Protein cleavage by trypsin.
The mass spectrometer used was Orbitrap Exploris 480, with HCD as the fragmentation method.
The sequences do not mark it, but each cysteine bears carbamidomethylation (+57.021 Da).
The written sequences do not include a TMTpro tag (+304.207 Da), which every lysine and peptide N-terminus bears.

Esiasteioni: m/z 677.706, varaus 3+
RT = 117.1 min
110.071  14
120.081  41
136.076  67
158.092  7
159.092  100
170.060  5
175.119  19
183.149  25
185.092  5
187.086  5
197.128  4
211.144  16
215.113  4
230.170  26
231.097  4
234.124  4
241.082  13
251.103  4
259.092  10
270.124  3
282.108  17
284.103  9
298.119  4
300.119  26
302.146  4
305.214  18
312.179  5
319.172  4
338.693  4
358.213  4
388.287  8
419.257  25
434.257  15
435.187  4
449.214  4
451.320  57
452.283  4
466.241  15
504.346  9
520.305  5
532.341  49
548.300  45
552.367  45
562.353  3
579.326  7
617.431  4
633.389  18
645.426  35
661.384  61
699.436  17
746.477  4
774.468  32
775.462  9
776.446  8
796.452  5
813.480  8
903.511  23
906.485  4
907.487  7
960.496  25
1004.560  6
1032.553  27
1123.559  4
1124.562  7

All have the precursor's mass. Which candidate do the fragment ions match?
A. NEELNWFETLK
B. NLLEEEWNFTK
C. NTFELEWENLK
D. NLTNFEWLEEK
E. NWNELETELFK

Option B: NLLEEEWNFTK. Per candidate, the matched b and y ions number 3 for A, 10 for B, 3 for C, 4 for D and 2 for E.

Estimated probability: 0.99
Assignments: 451.320 y1; 552.367 y2; 699.436 y3; 813.480 y4; 419.257 b1; 532.341 b2; 645.426 b3; 774.468 b4; 903.511 b5; 1032.553 b6; 796.452 y4-NH3; 504.346 a2; 617.431 a3; 746.477 a4; 1004.560 a6; 231.097 internal EE-CO; 241.082 internal EE-H2O; 259.092 internal EE; 120.081 immonium F; 159.092 immonium W; 305.214 cleaved tag
Probably mixed in: ENLPSDYMVPIFSGR, charge 3, m/z 677.02; its peaks: 175.119 y1; 319.172 y3; 466.241 y4; 548.300 b2; 579.326 y5; 661.384 b3; 906.485 y8; 960.496 b6; 1123.559 b7